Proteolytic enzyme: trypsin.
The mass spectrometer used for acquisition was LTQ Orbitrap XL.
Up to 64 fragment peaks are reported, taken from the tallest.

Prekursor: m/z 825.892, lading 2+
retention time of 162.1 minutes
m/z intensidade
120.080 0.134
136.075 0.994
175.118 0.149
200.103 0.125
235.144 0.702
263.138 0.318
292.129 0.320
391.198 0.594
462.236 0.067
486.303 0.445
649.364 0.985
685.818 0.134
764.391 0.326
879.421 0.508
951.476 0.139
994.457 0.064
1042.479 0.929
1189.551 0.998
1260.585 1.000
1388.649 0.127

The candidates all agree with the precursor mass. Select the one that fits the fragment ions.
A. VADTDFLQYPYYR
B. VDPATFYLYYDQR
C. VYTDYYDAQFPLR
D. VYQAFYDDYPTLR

Selected: D, VYQAFYDDYPTLR. b and y ions matched in the spectrum: 1 for A, 1 for B, 3 for C and 12 for D.

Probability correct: 99%
Fragment ions:
m/z 1260.585: y10
m/z 1189.551: y9
m/z 136.075: imm Y
m/z 649.364: y5
m/z 1042.479: y8
m/z 235.144: a2
m/z 391.198: b3
m/z 879.421: y7
m/z 486.303: y4
m/z 764.391: y6
m/z 292.129: int YQ
m/z 263.138: b2
m/z 175.118: y1
m/z 120.080: imm F
m/z 685.818: y11-18^2
m/z 1388.649: y11
m/z 200.103: int QA
m/z 462.236: b4